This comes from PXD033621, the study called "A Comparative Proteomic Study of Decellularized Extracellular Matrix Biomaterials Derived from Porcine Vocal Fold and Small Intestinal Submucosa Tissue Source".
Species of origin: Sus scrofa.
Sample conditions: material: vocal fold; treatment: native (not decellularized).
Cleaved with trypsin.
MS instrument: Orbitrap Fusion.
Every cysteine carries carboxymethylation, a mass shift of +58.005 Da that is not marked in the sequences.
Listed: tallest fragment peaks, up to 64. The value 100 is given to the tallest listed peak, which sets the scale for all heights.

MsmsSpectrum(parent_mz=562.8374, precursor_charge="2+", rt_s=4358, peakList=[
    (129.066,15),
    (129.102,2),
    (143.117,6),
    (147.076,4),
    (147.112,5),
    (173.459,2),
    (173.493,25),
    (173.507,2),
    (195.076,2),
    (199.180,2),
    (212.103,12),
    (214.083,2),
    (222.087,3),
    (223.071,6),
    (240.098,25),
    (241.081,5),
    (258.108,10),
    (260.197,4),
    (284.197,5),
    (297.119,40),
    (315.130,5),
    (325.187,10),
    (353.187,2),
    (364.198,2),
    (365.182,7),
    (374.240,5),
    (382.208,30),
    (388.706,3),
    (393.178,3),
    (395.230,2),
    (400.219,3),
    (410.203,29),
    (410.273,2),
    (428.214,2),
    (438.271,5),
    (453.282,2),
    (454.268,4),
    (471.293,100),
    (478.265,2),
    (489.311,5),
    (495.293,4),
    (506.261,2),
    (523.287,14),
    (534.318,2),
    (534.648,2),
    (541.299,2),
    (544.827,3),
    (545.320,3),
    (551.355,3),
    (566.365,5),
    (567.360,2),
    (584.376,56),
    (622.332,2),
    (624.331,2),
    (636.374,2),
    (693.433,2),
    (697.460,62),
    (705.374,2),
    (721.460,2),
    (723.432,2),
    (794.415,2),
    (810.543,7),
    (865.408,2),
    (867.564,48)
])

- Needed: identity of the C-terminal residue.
  Residue: lysine (K).

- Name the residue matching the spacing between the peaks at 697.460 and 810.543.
  Observed difference: 113.083. Matching residue: leucine or isoleucine (L/I). Residue mass: 113.084.

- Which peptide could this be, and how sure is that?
  EQGLLLPNIK
Confidence in the match: 0.99
Other candidates: -

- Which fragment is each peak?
  129.102: y1-H2O; 147.112: y1; 212.103: int. PN; 240.098: b2-H2O; 241.081: b2-NH3; 258.108: b2; 260.197: y2; 284.197: int. GLL; 297.119: b3-H2O; 315.130: b3; 325.187: int. LPN; 374.240: y3; 400.219: a4; 410.203: b4-H2O; 428.214: b4; 438.271: int. LLPN; 453.282: y4-H2O; 454.268: y4-NH3; 471.293: y4; 523.287: b5-H2O; 541.299: b5; 584.376: y5; 636.374: b6-H2O; 697.460: y6; 810.543: y7; 867.564: y8

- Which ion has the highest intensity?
  m/z 471.293, ion y4, the last 4 residues (PNIK), charge 1+.